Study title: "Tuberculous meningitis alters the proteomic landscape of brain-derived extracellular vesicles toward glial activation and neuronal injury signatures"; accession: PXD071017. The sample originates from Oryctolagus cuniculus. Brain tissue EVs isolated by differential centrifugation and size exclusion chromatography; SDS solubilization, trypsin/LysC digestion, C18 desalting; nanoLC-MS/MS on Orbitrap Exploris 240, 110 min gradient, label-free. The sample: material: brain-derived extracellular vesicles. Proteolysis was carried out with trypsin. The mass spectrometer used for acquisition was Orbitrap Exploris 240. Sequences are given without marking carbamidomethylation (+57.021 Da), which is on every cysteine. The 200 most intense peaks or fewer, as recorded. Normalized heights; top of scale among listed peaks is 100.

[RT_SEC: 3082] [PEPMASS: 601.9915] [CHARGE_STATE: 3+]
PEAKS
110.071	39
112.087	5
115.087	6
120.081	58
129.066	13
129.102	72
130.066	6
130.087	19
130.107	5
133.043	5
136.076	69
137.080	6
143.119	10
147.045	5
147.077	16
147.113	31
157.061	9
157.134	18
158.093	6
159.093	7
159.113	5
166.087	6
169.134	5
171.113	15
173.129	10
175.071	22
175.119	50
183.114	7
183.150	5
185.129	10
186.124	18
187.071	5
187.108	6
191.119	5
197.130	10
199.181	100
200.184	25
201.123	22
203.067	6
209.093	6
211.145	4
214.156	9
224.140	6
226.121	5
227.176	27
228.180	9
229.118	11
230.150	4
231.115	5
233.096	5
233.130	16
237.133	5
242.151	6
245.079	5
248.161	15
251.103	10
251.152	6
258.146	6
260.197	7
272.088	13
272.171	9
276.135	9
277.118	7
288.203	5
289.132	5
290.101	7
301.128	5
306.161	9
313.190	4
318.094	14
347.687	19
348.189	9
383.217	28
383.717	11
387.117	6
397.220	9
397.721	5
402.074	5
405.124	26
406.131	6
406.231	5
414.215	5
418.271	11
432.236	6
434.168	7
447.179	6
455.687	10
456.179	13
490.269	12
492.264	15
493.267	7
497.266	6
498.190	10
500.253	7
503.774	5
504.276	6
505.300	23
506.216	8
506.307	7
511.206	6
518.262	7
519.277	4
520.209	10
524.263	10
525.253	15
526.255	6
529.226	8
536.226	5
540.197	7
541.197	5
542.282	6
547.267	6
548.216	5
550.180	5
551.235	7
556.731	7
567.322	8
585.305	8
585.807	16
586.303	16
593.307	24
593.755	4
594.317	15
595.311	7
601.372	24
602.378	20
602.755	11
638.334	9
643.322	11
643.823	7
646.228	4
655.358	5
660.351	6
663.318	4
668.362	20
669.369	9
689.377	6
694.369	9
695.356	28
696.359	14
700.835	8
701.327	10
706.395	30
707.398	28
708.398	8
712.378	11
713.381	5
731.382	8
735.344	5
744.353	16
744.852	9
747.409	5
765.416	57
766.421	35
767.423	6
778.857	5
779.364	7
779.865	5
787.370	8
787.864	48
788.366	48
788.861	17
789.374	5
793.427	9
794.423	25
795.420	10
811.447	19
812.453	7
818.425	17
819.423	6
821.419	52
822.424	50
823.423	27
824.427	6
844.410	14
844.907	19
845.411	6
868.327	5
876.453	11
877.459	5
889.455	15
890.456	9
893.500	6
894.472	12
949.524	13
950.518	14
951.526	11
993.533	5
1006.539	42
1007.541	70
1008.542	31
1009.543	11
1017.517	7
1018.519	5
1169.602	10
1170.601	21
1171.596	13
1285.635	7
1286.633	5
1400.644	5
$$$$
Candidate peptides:
#1 QLYHLGVVEPYSGLTK (firm)
Chemical formula: C84H130N20O24
Monoisotopic mass: 1802.9567 Da
Precursor error: -2.2 ppm
Intensity explained: 30%
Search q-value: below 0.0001
Protein: ATP-dependent RNA helicase A (DHX9, A0A5F9C8S1)
Protein positions: 249-264
Species: Oryctolagus cuniculus
Measured neutral mass: 1802.953 Da
Order taken from the database: Q1-L2, Y3-H4, G13-L14
Assigned peaks: imm H 110.07, y1-H2O+ 129.10, y1-NH3+ 130.09, y1-H2O+ M+1 130.11, imm Y 136.08, imm Y M+1 137.08, y1+ 147.11, y4-NH3++ 201.12, a2+ 214.16, b2-H2O+ 224.14, y2-H2O+ 230.15, b2+ 242.15, y2+ 248.16, int SGL 258.15, b6-H2O++ 347.69, b6-H2O++ M+1 348.19, y7++ 383.22, y7++ M+1 383.72, b7-H2O++ 397.22, b7-H2O++ M+1 397.72, b7++ 406.23, int LYH 414.22, y4+ 418.27, y9++ 497.27, y5+ 505.30, y5+ M+1 506.31, int PYSGL 518.26, b4-H2O+ 524.26, b4-NH3+ 525.25, b4-NH3+ M+1 526.26, b4+ 542.28, b5-NH3+ 638.33, b5+ 655.36, y6+ 668.36, y6+ M+1 669.37, b6-H2O+ 694.37, b6-NH3+ 695.36, b6-NH3+ M+1 696.36, b6+ 712.38, b6+ M+1 713.38, y7-H2O+ 747.41, y7+ 765.42, y7+ M+1 766.42, y7+ M+2 767.42, b7-H2O+ 793.43, b7-NH3+ 794.42, b7-NH3+ M+1 795.42, b7+ 811.45, b7+ M+1 812.45, y8-H2O+ 876.45, y8-H2O+ M+1 877.46, b8-NH3+ 893.50, y8+ 894.47, y9+ 993.53
Probably co-isolated: ILSSDDYGKDLTSVMR (3+, m/z 600.63): y1+ 175.12, b2+ 227.18, y2+ 306.16, y4+ 492.26, y5+ 593.31, y6+ 706.40, y7+ 821.42, y9+ 1006.54, y10+ 1169.60